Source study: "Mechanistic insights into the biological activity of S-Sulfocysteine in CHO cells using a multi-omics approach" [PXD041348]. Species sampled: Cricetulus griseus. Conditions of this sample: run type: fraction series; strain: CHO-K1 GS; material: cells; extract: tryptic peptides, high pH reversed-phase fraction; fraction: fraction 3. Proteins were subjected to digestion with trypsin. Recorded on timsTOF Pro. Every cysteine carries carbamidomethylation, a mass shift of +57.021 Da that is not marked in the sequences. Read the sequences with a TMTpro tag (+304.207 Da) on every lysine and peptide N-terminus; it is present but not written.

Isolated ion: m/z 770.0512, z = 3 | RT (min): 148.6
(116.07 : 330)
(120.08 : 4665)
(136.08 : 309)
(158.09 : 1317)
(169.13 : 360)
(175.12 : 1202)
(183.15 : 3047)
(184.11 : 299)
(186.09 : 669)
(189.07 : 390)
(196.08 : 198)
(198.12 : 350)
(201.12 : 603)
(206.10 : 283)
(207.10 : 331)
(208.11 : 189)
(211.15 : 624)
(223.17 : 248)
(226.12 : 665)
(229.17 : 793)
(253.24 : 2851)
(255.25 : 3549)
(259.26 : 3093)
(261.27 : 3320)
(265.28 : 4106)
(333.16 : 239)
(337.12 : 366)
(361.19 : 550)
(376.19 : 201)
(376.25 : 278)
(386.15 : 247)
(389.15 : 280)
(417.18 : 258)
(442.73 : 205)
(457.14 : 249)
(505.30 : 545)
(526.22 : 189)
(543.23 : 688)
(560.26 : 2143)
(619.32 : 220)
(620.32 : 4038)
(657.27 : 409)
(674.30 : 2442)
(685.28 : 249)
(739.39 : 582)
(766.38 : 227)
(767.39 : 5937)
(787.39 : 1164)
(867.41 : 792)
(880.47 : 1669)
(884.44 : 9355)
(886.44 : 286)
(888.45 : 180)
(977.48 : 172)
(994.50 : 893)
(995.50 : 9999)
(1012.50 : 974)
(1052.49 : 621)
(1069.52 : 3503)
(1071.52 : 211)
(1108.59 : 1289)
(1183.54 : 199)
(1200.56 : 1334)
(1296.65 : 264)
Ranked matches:
1. AEDFLDIMGQPINPQCR (confidence 99%)
Theoretical neutral mass: 2307.1312 Da | Precursor error: +0.2 ppm | Matched intensity: 66% | Neutral mass: 2307.132 Da | Residues the ladder does not order: P14-C16
Interpreted peaks: 120.08 imm. F, 158.09 y1-NH3, 175.12 y1, 186.09 internal GQ, 198.12 internal QP-CO, 226.12 internal QP, 376.19 internal DFL, 376.25 b1, 386.15 internal PQC, 442.73 y7++, 505.30 b2, 543.23 y4-NH3, 560.26 y4, 620.32 b3, 657.27 y5-NH3, 674.30 y5, 739.39 a4, 767.39 b4, 787.39 y6, 867.41 y7-NH3, 880.47 b5, 884.44 y7, 977.48 b6-H2O, 995.50 b6, 1012.50 y8, 1052.49 y9-NH3, 1069.52 y9, 1108.59 b7, 1183.54 y10-NH3, 1200.56 y10, 1296.65 b9